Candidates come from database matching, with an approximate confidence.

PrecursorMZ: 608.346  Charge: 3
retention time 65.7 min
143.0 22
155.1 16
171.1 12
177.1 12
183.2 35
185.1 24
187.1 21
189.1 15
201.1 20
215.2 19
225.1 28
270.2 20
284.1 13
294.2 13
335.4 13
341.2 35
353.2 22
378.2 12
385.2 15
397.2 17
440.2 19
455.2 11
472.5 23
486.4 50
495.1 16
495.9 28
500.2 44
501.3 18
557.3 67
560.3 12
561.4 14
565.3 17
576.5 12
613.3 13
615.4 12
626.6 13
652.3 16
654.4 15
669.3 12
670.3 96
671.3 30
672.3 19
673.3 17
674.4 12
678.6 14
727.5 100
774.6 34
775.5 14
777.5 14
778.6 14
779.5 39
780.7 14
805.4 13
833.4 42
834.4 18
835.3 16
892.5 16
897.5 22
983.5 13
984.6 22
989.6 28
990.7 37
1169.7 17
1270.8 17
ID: GLVAVITGGASGLGLATAER[Label:13C(6)15N(4)]
Confidence in the match: near certain
Mods: a heavy SILAC label on R20
Molecular formula: C72[13C]6H137N19[15N]4O26
Calculated monoisotopic mass: 1822.0188 Da
Cleavages seen: 15 of 19
Source protein: 3-hydroxyacyl-CoA dehydrogenase type-2 (HSD17B10, Q99714)
Protein's organism: Homo sapiens
Measured neutral mass: 1822.016 Da
Assigned peaks: 185.1: y1 +R[Label:13C(6)15N(4)], 385.2: y3 +AE, 486.4: y4 +T, 557.3: y5 +A, 670.3: y6 +L, 727.5: y7 +G, 897.5: y9 +GL, 984.6: y10 +S, 1169.7: y13 +GGA, 1270.8: y14 +T, 777.5: y17++ +AVI, 171.1: b2 +GL, 270.2: b3 +V, 341.2: b4 +A, 440.2: b5 +V, 654.4: b7 +IT, 983.5: b12, 669.3: b16++, 671.3: y6 isotope

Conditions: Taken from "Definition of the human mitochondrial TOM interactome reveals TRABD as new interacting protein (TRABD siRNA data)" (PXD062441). The sample is from Homo sapiens. The proteins underwent trypsin digestion. Acquisition details: instrument Orbitrap Ascend, fragmentation HCD. MS2 resolution: low (0.5 m/z tolerance).